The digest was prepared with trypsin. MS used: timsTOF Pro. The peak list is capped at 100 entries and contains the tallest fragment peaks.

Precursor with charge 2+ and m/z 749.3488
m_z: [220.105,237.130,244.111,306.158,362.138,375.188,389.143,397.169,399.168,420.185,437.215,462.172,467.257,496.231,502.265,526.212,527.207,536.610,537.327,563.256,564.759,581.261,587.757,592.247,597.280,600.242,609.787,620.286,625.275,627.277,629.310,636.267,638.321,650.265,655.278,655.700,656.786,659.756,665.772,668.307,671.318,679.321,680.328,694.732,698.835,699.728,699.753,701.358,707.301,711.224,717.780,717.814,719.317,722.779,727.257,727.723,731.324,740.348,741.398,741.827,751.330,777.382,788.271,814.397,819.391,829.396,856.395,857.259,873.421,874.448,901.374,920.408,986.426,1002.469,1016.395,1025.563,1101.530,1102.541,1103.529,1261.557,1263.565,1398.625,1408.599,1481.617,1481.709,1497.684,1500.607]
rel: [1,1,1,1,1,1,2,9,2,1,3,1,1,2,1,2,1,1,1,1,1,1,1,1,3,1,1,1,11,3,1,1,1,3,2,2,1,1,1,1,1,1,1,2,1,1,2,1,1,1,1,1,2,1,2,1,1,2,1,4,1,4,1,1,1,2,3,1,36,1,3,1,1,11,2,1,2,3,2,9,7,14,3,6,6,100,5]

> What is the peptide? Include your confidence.
VHC[+57.0215]VEPPVTGSC[+57.0215]R, 99%

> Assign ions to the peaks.
679.321 (y6) | 873.421 (y8) | 437.215 (y8++) | 1002.469 (y9) | 1101.530 (y10) | 1261.557 (y11) | 1398.625 (y12) | 397.169 (b3) | 496.231 (b4) | 625.275 (b5) | 819.391 (b7) | 462.172 (y4-NH3) | 856.395 (y8-NH3) | 597.280 (a5) | 740.348 (precursor-H2O++) | 1497.684 (precursor) | 1102.541 (y10 iso1)

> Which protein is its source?
Serine peptidase inhibitor, Kunitz type 1 a (A0A8C1UAH3, Cyprinus carpio), residues 368 to 380; number of other genes with the same peptide: 7.

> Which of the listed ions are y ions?
y6, y8, y9, y10, y11 and y12.